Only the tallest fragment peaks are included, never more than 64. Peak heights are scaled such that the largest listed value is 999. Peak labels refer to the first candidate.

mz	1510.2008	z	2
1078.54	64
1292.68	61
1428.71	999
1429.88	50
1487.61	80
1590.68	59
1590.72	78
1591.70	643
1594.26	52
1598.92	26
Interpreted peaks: 1428.71: b13, 1591.70: y15
Best hit: HITADDLSVLAEYFPSVFTDPGNSGETH [unlikely]
Measured neutral mass: 3018.387 Da

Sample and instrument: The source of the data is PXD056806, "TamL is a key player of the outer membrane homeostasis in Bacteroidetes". Source species: Flavobacterium johnsoniae. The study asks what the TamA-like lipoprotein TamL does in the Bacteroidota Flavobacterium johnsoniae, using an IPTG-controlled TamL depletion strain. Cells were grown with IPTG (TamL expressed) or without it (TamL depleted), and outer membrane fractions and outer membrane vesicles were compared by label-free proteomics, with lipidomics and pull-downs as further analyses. The sample: medium: CYE medium. enzyme=trypsin. The mass spectrometer was timsTOF Pro.